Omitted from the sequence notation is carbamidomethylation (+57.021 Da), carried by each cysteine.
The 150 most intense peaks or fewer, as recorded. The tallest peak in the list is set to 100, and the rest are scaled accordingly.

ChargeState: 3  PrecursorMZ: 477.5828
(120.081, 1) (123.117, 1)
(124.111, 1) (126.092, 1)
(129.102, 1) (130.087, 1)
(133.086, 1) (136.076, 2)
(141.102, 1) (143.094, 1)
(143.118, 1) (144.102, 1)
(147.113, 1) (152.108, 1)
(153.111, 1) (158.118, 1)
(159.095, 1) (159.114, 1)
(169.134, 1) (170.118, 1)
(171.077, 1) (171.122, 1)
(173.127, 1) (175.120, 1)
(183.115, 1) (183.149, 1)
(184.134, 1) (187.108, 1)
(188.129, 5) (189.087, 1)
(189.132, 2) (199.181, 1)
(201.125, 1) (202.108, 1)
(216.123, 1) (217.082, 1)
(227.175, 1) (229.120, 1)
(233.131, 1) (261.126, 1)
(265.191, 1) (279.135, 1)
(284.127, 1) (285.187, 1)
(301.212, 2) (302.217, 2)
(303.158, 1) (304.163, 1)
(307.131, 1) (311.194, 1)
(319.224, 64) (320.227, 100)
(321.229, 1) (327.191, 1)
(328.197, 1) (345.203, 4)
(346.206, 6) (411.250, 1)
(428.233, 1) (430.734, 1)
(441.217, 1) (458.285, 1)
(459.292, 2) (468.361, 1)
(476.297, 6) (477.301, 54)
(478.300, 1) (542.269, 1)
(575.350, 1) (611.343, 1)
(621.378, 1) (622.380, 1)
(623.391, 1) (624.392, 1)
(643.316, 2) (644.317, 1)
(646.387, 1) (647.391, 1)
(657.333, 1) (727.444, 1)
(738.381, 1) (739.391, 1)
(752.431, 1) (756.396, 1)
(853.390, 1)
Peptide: M[+15.9949]LLDSVLTTHER
Chance of being right: 60%
Not ruled out: another sequence or form, 40%
Labelled peaks: y1 = 175.120, a2 = 233.131, b2 = 261.126, y2 = 304.163, y7^2 = 428.233, y3 = 441.217, y4 = 542.269, b6-CH4SO = 611.343, y5 = 643.316, y5+i = 644.317, b6-H2O = 657.333, y6-H2O = 738.381, y6-H2O+i = 739.391, y6 = 756.396

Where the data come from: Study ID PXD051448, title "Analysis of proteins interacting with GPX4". Organism of origin: Homo sapiens. Sample conditions: strain: HEK293T; material: cell lysate; genotype: empty vector; extract: anti-Flag immunoprecipitation. Cleaved with trypsin. Instrument = LTQ Orbitrap; fragmentation = HCD.